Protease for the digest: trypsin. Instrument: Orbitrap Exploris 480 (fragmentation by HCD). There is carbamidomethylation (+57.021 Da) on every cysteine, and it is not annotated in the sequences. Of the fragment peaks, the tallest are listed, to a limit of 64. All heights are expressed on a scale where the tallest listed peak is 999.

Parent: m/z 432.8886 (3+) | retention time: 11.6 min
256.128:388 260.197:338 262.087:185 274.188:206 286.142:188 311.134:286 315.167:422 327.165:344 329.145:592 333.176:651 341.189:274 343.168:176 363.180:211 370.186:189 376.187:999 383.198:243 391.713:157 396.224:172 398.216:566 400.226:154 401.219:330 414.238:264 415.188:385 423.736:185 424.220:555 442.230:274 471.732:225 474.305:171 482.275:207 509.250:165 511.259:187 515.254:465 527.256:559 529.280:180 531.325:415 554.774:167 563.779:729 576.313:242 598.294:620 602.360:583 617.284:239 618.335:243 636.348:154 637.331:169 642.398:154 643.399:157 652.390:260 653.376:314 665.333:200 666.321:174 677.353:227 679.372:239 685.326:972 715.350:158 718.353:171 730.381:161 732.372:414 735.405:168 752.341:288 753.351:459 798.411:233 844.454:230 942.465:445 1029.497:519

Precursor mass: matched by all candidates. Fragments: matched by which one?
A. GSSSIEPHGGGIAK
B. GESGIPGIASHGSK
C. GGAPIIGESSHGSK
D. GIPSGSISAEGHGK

D fits best. For the b and y ions, the match counts are 0 for A, 2 for B, 2 for C and 12 for D.

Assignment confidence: 99%
Fragment assignments: internal PSGS (329.145), y(3) (341.189), y(7)²⁺ (343.168), y(12)³⁺ (376.187), y(4) (398.216), internal PSGSI (442.230), y(10)²⁺ (471.732), y(5)-H2O (509.250), y(11)²⁺ (515.254), y(5) (527.256), y(12)-H2O²⁺ (554.774), y(12)²⁺ (563.779), y(6) (598.294), y(7) (685.326), y(8) (798.411), y(10) (942.465), y(11) (1029.497)